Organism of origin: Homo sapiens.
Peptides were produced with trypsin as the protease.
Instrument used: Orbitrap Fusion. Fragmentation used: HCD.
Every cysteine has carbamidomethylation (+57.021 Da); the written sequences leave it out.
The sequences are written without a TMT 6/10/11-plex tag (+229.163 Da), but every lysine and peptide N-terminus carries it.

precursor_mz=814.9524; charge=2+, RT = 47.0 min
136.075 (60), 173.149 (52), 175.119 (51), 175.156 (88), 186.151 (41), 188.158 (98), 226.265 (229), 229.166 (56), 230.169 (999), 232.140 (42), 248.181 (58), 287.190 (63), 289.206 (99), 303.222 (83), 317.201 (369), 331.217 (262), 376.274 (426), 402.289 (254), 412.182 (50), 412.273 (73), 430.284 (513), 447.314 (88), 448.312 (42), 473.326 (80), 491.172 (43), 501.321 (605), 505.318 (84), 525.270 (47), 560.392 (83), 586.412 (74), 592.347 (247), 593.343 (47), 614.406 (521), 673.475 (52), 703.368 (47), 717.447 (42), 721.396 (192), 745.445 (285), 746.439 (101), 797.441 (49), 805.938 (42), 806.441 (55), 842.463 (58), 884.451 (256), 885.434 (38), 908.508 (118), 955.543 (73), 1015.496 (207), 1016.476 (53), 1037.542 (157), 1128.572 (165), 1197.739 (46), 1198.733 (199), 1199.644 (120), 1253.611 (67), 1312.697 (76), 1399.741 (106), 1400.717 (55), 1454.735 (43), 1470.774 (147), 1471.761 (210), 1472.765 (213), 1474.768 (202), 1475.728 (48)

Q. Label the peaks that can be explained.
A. 376.274 (y1 +K) | 505.318 (y2 +E) | 592.347 (y3 +S) | 721.396 (y4 +E) | 884.451 (y5 +Y) | 1015.496 (y6 +M) | 1128.572 (y7 +L) | 1312.697 (y9 +LA) | 317.201 (b1 +S) | 430.284 (b2 +L) | 501.321 (b3 +A) | 614.406 (b4 +L) | 745.445 (b5 +M) | 908.508 (b6 +Y) | 1037.542 (b7 +E) | 1253.611 (b9 +SE) | 412.273 (b2-H2O) | 289.206 (a1) | 402.289 (a2) | 473.326 (a3) | 586.412 (a4) | 717.447 (a5) | 805.938 (precursor-H2O²⁺) | 806.441 (precursor-NH3²⁺) | 136.075 (imm Y) | 230.169 (intact tag)

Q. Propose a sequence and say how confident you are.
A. SLALMYESEK, probability 99%